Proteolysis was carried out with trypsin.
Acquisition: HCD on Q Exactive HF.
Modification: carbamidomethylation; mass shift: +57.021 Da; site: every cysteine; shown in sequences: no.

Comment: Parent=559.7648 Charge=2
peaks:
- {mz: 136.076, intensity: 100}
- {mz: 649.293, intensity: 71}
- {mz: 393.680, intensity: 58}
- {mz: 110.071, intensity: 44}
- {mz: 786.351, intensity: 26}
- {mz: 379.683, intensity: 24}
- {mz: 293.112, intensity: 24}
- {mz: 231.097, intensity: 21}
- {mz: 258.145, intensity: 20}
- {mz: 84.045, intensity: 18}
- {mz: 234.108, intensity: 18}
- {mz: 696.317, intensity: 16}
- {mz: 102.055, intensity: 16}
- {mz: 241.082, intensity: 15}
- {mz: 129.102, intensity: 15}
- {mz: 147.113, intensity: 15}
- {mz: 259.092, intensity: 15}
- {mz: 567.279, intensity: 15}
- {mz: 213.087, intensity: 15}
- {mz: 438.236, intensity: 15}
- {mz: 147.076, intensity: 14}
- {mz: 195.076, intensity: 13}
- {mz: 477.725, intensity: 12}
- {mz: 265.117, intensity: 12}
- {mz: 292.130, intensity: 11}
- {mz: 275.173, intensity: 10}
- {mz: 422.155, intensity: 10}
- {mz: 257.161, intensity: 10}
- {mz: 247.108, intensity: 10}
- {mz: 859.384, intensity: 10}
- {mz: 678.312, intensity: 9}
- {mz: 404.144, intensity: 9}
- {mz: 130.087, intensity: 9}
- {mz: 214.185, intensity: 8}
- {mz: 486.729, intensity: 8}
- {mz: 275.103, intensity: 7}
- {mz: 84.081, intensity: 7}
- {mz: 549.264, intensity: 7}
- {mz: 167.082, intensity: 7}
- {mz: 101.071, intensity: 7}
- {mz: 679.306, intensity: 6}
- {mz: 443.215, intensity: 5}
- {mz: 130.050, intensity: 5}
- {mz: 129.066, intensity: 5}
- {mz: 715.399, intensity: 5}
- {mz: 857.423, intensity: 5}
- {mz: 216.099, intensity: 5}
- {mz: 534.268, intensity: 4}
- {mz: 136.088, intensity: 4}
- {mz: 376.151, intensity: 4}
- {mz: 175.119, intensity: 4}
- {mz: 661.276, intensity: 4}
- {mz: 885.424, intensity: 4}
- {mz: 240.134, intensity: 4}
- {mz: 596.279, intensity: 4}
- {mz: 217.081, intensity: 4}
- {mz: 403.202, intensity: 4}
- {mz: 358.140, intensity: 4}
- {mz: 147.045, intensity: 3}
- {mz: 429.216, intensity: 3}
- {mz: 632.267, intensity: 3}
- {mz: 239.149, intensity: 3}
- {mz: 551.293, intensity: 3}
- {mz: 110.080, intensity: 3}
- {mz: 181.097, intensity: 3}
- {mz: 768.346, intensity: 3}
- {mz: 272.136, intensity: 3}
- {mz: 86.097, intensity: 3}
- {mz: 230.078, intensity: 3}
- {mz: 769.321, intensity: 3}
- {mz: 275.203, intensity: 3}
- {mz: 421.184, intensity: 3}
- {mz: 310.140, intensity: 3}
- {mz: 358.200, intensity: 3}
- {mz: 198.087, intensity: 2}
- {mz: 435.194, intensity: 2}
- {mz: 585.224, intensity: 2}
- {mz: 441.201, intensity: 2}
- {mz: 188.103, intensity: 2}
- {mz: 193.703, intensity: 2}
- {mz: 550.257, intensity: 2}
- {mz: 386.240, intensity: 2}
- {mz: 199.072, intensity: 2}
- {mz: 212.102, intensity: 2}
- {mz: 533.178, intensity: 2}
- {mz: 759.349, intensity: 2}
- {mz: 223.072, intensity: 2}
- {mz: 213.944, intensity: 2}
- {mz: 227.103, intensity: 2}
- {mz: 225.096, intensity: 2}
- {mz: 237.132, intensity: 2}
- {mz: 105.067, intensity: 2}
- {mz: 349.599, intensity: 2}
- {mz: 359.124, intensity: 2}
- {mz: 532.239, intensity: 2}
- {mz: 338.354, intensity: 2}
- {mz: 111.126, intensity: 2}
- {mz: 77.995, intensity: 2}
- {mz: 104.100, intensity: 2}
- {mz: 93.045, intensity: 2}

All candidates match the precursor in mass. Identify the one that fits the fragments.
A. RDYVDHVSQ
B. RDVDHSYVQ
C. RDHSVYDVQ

A - RDYVDHVSQ. Matches (b and y ions) = 11 for A, 3 for B and 4 for C.

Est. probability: 99%
Labelled peaks: 147.08 = y_1, 234.11 = y_2, 272.14 = b_2, 435.19 = b_3, 534.27 = b_4, 649.29 = b_5, 786.35 = b_6, 393.68 = b_6^2, 885.42 = b_7, 443.22 = b_7^2, 486.73 = b_8^2, 129.07 = y_1-H2O, 130.05 = y_1-NH3, 216.10 = y_2-H2O, 217.08 = y_2-NH3, 632.27 = b_5-NH3, 768.35 = b_6-H2O, 769.32 = b_6-NH3, 477.73 = b_8-H2O^2, 857.42 = a_7, 84.05 = Q-NH3 immonium, 101.07 = Q immonium, 110.07 = H immonium, 136.08 = Y immonium